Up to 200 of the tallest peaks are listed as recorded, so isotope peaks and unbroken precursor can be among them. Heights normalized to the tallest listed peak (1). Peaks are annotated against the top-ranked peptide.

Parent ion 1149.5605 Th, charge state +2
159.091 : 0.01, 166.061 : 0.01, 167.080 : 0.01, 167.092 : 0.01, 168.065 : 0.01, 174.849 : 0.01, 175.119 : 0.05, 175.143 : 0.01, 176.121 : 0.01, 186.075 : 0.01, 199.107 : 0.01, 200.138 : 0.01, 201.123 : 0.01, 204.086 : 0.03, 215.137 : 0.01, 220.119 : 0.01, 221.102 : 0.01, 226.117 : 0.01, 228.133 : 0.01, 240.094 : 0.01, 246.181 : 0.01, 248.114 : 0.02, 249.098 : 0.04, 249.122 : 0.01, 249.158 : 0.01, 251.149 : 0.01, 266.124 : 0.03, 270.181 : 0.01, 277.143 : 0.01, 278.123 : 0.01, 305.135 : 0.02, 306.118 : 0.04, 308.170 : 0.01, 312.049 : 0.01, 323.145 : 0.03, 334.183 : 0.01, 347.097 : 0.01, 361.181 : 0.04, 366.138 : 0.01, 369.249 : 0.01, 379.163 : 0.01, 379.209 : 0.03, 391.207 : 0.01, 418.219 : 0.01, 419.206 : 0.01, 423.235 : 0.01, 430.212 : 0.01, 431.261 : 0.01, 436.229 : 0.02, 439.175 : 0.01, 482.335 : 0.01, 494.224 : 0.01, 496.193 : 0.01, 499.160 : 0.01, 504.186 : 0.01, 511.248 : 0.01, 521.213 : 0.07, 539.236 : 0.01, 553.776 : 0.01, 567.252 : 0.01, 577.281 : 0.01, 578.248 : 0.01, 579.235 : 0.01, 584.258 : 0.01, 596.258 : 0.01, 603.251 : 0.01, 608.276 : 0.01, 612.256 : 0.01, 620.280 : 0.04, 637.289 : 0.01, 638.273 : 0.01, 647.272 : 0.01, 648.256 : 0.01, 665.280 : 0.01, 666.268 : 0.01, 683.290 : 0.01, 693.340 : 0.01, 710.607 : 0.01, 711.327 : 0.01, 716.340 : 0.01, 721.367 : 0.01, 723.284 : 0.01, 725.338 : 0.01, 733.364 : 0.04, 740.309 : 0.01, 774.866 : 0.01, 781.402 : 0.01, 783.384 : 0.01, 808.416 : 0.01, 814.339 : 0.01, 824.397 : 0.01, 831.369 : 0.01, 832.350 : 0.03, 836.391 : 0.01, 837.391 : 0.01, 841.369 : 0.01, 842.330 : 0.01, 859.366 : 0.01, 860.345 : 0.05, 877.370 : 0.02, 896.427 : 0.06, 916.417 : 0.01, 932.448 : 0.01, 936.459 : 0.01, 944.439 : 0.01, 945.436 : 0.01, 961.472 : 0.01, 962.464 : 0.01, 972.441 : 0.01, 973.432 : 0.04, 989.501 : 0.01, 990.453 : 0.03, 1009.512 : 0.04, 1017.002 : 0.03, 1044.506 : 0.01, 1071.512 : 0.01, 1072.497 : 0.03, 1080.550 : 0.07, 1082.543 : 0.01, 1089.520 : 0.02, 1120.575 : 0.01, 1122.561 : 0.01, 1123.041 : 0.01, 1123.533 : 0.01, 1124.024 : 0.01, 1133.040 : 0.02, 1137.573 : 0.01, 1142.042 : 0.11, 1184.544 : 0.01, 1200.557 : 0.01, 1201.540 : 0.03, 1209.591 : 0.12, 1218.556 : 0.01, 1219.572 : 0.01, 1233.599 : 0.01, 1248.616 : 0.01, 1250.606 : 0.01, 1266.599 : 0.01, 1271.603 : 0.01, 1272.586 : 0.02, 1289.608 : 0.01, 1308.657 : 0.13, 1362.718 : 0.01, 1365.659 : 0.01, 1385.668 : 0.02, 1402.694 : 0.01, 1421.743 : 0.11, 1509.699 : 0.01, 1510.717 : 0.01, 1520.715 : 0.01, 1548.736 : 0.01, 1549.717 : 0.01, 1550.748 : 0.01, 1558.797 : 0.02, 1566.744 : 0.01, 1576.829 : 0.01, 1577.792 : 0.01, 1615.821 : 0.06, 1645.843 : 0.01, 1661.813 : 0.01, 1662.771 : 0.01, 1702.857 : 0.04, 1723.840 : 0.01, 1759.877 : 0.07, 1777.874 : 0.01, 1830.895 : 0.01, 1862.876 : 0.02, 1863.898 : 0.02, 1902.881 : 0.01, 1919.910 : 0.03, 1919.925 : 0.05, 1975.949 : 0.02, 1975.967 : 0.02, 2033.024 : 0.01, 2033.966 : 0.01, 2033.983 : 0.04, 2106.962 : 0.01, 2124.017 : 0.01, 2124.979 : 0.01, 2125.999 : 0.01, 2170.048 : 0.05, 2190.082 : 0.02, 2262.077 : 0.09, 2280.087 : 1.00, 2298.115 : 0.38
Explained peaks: 2298.12 p; 1308.66 y11; 1209.59 y10; 1421.74 y12; 1080.55 y9; 521.21 y4; 1759.88 y15; 1615.82 y13; 896.43 y7; 1919.93 b16-H2O; 2170.05 y18; 175.12 y1; 860.35 b7-NH3; 1702.86 y14; 620.28 y5; 733.36 y6; 973.43 b8-NH3; 1009.51 y8; 249.10 b2-NH3; 361.18 y3; 266.12 b2; 1919.91 y16; 1072.50 b9-NH3; 379.21 b3; 990.45 b8; 1017.00 y17(2+); 1201.54 b10-NH3; 1272.59 b11-NH3; 248.11 b2-H2O; 1385.67 b12-NH3; 1089.52 b9; 877.37 b7; 1548.74 b13-NH3; 1218.56 b10; 579.24 b5-NH3; 683.29 b6; 504.19 y4-NH3; 972.44 b8-H2O; 859.37 b7-H2O; 596.26 b5; 962.46 a8; 1661.81 b14-NH3; 1289.61 b11; 666.27 b6-NH3; 665.28 b6-H2O; 808.42 y13(2+); 1071.51 b9-H2O; 1902.88 y16-NH3; 2106.96 b18-NH3; 774.87 b13-NH3(2+); 603.25 y5-NH3; 430.21 int(LVC[+57.0215]G); 578.25 b5-H2O; 539.24 b4; 251.15 int(HL); 693.34 b12-NH3(2+); 1200.56 b10-H2O; 1402.69 b12; 783.38 b13(2+); 176.12 y1 iso1; 1271.60 b11-H2O; 308.17 int(H[+57.0215]L); 716.34 y6-NH3
Hits:
* QHLC[+57.0215]GSH[+57.0215]LVEALYLVC[+57.0215]GER: 90%
Error: +0.8 ppm
Bonds covered: 17 of 18
Protein's organism: Mus musculus
Residues the ladder does not order: G17-E18

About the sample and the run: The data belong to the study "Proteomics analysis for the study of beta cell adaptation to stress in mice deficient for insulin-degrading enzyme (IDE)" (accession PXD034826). The biological source of the sample is Mus musculus. The peptides come from proteins digested with trypsin. Recorded on timsTOF. The software merged each recognised isotope cluster into one peak at charge 1.